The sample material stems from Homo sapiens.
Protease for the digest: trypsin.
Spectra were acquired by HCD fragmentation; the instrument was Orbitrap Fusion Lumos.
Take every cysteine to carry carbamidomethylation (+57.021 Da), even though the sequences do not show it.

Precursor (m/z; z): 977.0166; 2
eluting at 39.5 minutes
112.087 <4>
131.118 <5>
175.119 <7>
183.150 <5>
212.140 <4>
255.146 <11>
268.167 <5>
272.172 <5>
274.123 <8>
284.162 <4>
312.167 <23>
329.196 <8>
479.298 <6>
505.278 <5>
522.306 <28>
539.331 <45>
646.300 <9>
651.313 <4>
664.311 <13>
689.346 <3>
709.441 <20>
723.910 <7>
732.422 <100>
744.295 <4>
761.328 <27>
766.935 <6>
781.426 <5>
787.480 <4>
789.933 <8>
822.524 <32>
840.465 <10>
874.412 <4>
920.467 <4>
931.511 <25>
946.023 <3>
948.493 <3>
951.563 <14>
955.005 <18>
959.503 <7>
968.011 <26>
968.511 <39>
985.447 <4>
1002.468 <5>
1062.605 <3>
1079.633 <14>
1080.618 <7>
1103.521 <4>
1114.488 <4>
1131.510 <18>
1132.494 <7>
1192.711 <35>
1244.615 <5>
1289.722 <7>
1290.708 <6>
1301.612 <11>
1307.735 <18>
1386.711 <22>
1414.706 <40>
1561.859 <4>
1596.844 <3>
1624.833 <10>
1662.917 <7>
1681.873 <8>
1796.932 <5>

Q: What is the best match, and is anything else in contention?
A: LCTDRDLQEIGIPLGPR
Confidence: confident

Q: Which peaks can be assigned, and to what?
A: imm R-NH3 = 112.087; y1 = 175.119; y2-NH3 = 255.146; int(GIP) = 268.167; y2 = 272.172; b2 = 274.123; y3-NH3 = 312.167; y3 = 329.196; y5-NH3 = 522.306; y5 = 539.331; b5 = 646.300; b11++ = 651.313; y7 = 709.441; y13-NH3++ = 723.910; y13++ = 732.422; b6-NH3 = 744.295; b6 = 761.328; y14-NH3++ = 781.426; y14++ = 789.933; y8 = 822.524; y15++ = 840.465; b7 = 874.412; y16++ = 920.467; y9 = 951.563; precursor-H2O++ = 968.011; precursor-NH3++ = 968.511; b8-NH3 = 985.447; b8 = 1002.468; y10-NH3 = 1062.605; y10 = 1079.633; a9 = 1103.521; b9-NH3 = 1114.488; b9 = 1131.510; y11 = 1192.711; b10 = 1244.615; y12-H2O = 1289.722; y12-NH3 = 1290.708; b11 = 1301.612; y12 = 1307.735; a12 = 1386.711; b12 = 1414.706; y14-NH3 = 1561.859; a14 = 1596.844; b14 = 1624.833; b15 = 1681.873

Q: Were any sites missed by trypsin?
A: Cleavage was missed after R5, for a total of 1.

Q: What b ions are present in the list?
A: b2, b5, b6, b7, b8, b9, b10, b11, b12, b14 and b15.